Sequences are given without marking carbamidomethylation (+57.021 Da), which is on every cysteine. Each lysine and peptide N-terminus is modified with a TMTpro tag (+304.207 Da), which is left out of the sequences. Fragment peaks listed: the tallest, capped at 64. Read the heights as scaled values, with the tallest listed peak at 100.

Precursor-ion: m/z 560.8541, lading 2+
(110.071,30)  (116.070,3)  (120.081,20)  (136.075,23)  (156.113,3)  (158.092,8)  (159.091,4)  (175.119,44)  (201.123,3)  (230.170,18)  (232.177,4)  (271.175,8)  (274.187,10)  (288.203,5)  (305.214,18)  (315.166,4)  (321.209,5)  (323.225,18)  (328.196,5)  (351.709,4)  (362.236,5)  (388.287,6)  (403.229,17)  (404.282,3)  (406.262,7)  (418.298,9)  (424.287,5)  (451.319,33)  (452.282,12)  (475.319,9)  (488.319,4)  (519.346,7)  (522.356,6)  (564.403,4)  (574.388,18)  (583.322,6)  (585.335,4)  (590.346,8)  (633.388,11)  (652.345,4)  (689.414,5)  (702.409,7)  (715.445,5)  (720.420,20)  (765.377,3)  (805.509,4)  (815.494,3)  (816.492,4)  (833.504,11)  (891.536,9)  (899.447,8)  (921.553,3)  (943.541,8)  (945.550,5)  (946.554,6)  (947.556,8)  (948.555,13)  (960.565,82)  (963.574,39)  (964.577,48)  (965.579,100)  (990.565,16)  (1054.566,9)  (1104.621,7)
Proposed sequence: TLNSLLR (0.99)
Modified residues: only the fixed ones; Molecular formula: C43[13C]7H90N12[15N]2O14; Precursor error: -0.0 ppm; Share of listed intensity explained: 20%; From protein: Protein bicaudal D homolog 2 (Bicd2, Q921C5); Position in protein: 773-779; Organism: Mus musculus; Measured neutral mass: 1119.694 Da; Stretches of unproven order: none
Labelled peaks: y1+ at 175.119 | y2+ at 288.203 | y4+ at 488.319 | y6+ at 715.445 | b1+ at 406.262 | b2+ at 519.346 | b3+ at 633.388 | b4+ at 720.420 | b5+ at 833.504 | y1-NH3+ at 158.092 | y2-NH3+ at 271.175 | y5-NH3+ at 585.335 | b4-H2O+ at 702.409 | b5-H2O+ at 815.494 | a5+ at 805.509 | intact tag at 305.214

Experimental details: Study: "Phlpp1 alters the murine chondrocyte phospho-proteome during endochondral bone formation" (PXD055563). The sample under study is from Mus musculus. Recorded for this sample: material: chondrocytes; extract: total protein (unenriched); fraction: 01. Digestion protease: trypsin. Measurements were performed with Orbitrap Fusion Lumos as the instrument.